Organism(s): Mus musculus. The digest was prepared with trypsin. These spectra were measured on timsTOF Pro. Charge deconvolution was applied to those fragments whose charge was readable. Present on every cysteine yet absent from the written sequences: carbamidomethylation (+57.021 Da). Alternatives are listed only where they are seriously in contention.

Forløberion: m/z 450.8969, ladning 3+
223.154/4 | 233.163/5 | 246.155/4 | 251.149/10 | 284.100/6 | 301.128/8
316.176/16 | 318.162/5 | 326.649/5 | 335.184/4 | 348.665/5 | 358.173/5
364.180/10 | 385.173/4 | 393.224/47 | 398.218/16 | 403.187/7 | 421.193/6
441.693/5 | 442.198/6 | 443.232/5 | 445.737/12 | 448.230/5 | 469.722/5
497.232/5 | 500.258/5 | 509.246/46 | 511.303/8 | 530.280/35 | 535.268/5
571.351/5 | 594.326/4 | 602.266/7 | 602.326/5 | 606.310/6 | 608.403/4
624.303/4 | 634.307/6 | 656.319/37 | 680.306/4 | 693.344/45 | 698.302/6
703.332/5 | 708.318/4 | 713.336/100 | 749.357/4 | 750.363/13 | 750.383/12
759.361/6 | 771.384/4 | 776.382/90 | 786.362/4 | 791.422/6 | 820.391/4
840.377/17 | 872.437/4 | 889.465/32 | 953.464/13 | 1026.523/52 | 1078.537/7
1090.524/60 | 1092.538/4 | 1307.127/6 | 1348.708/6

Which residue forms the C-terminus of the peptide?
Arginine, i.e. R.

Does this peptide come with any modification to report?
Yes, it bears oxidation on M5.

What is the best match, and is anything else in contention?
FIHLM[Oxidation]YHFAR
P(correct): 99%

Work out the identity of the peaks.
246.155 y2 +AR
393.224 y3 +F
530.280 y4 +H
693.344 y5 +Y
840.377 y6 +M[Oxidation]
953.464 y7 +L
1090.524 y8 +H
364.180 y8+++
398.218 b3 +FIH
511.303 b4 +L
776.382 y6-CH4SO
889.465 y7-CH4SO
1026.523 y8-CH4SO
233.163 a2